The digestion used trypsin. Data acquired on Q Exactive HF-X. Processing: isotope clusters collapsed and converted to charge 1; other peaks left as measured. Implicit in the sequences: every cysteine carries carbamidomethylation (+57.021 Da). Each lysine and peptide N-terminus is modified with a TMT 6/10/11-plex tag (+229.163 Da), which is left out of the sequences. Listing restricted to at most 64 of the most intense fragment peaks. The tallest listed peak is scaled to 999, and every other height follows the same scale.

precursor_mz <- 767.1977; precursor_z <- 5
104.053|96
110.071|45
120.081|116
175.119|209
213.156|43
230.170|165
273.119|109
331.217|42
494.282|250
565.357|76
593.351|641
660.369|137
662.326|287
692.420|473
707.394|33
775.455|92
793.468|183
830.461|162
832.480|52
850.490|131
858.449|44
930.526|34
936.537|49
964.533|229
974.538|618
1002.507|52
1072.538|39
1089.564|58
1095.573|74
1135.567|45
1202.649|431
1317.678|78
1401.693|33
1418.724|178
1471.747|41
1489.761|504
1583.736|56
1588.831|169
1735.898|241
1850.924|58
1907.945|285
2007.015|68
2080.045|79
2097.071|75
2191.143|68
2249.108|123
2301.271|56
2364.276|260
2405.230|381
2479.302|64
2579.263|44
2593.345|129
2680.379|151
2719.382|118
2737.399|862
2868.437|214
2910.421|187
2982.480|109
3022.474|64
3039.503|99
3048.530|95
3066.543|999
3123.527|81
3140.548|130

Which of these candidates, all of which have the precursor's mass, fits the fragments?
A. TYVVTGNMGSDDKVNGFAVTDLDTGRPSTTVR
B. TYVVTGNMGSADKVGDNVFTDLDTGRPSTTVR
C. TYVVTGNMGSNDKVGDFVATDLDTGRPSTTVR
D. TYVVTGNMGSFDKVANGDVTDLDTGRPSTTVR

C: TYVVTGNMGSNDKVGDFVATDLDTGRPSTTVR.

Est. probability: 99%
Peak annotations: 104.053 = immonium M | 120.081 = immonium F | 175.119 = y1 | 230.170 = tag ion | 273.119 = internal TGN | 331.217 = b1 | 494.282 = b2 | 565.357 = a3 | 593.351 = b3 | 660.369 = y6 | 692.420 = b4 | 775.455 = b5-H2O | 793.468 = b5 | 832.480 = b6-H2O | 850.490 = b6 | 936.537 = a7 | 964.533 = b7 | 974.538 = y9 | 1072.538 = y10-NH3 | 1089.564 = y10 | 1095.573 = b8 | 1135.567 = b9-NH3 | 1202.649 = y11 | 1317.678 = y12 | 1401.693 = y13-NH3 | 1418.724 = y13 | 1471.747 = y14-H2O | 1489.761 = y14 | 1588.831 = y15 | 1735.898 = y16 | 1850.924 = y17 | 1907.945 = y18 | 2007.015 = y19 | 2080.045 = b16-NH3 | 2097.071 = b16 | 2364.276 = y20 | 2479.302 = y21 | 2593.345 = y22 | 2680.379 = y23 | 2719.382 = y24-H2O | 2737.399 = y24 | 2868.437 = y25 | 2982.480 = y26 | 3022.474 = y27-NH3 | 3039.503 = y27 | 3123.527 = y28-NH3 | 3140.548 = y28